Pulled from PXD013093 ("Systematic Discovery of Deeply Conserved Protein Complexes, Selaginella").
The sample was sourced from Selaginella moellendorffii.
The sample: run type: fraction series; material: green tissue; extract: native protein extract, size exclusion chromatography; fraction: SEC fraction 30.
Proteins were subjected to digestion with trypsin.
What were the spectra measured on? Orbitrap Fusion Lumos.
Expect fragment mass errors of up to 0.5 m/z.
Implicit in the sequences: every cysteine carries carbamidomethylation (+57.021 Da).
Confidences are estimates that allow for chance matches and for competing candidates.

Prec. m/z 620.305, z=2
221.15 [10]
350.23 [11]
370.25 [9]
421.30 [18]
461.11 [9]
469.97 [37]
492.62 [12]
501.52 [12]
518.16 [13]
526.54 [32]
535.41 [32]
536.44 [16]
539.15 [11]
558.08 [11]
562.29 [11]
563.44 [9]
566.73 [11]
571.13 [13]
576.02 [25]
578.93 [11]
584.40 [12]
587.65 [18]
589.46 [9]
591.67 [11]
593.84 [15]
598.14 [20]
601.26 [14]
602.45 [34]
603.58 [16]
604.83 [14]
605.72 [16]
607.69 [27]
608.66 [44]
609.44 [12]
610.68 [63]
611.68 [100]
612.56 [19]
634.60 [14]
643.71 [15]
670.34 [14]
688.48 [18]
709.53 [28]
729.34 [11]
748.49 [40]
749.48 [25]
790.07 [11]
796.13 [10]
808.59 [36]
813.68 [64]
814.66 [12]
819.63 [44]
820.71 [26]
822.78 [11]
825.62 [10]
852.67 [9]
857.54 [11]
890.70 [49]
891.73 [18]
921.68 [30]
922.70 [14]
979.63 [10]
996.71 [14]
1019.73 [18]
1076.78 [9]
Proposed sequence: YGEAANVFGSPK
Match probability: 99%
Formula: C56H82N14O18 | Theoretical neutral mass: 1238.5932 Da | Explained intensity: 38% | Backbone bonds with an ion: 9 of 11 | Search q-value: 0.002 | Neutral mass: 1238.595 Da | Termini: one end was not made by the enzyme | Residues the ladder does not order: G9-S10, P11-K12
Assignments: y5 at 535.41; y6 at 634.60; y7 at 748.49; y8 at 819.63; y9 at 890.70; y10 at 1019.73; y11 at 1076.78; y11++ at 539.15; b2 at 221.15; b3 at 350.23; b4 at 421.30; b8 at 852.67; b10 at 996.71; b6-NH3 at 589.46; b7-NH3 at 688.48; b10-NH3 at 979.63; parent-H2O++ at 611.68; y5 iso1 at 536.44; y7 iso1 at 749.48; y8 iso1 at 820.71; y9 iso1 at 891.73